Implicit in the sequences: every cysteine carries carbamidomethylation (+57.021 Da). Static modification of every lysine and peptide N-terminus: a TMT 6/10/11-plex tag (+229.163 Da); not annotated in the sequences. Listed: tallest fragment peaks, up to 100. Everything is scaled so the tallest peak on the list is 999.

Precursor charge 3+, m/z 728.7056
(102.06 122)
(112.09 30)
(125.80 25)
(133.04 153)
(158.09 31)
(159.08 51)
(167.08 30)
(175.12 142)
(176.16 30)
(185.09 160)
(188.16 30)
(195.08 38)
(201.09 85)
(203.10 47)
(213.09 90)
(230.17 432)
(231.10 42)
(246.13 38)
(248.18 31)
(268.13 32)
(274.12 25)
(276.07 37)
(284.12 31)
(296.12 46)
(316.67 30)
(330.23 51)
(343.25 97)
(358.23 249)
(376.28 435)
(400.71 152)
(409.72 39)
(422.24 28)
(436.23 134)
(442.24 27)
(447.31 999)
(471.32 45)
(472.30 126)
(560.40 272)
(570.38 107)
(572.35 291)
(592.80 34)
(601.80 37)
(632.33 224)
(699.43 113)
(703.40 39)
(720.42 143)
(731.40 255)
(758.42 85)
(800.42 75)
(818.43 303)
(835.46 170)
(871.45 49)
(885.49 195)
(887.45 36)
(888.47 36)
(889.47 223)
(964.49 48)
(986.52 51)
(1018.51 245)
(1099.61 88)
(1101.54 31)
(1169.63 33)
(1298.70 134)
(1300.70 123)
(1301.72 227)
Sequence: IECVSAETTEDCIAK 0.99
Modifications: only the fixed ones; Monoisotopic mass: 2183.0856 Da; Cleavages seen: 12 of 14; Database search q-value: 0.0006; Neutral mass: 2183.095 Da; Residues the ladder does not order: D11-C12
Peak identities: imm(E) (102.06); imm(C(cam)) (133.04); internal-SA (159.08); internal-TT-H2O (185.09); internal-AE (201.09); internal-TT (203.10); internal-ET-H2O (213.09); tag ion (230.17); internal-ET (231.10); internal-CI-CO (246.13); internal-CI (274.12); internal-DC (276.07); b1 (343.25); y1 (376.28); y5-NH3++ (409.72); y2 (447.31); b2 (472.30); y3 (560.40); b3 (632.33); y4-NH3 (703.40); b4 (731.40); b5-H2O (800.42); b5 (818.43); y5 (835.46); b6-H2O (871.45); b6 (889.47); y6 (964.49); b7 (1018.51); b8-H2O (1101.54)

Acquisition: Digestion protease: trypsin. The experiment used Q Exactive HF as its mass spectrometer.